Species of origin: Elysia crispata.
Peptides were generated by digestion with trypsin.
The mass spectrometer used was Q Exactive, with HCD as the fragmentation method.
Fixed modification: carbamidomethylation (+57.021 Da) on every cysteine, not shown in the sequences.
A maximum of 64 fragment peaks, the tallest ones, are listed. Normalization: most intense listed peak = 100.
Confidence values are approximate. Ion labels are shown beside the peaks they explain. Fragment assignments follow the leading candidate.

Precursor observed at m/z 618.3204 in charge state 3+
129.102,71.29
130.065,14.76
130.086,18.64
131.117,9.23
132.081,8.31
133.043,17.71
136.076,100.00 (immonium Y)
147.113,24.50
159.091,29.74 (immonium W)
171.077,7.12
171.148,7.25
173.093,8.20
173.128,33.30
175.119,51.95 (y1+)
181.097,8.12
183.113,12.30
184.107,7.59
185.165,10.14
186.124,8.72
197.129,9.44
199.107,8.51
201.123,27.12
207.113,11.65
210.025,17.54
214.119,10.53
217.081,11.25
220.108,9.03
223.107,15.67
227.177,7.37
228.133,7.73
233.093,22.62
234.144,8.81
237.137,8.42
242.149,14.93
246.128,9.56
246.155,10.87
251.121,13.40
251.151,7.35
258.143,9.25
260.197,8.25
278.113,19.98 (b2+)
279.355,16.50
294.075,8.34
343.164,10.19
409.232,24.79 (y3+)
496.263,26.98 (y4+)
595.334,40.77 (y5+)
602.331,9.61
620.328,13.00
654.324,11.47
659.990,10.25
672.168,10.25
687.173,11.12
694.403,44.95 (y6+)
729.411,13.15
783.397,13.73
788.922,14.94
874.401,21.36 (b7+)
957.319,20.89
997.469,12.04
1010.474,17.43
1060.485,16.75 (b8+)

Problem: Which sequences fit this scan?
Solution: YNPLRDDWVVVSPHR - 0.99

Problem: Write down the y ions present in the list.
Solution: y1, y3, y4, y5 and y6.

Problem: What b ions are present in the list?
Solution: b2, b7 and b8.

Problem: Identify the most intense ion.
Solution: m/z 136.076 is immonium Y: the immonium ion of tyrosine.

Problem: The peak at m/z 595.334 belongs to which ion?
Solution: m/z 595.334 is due to y5+, that is, the last 5 residues (VSPHR), charge 1+.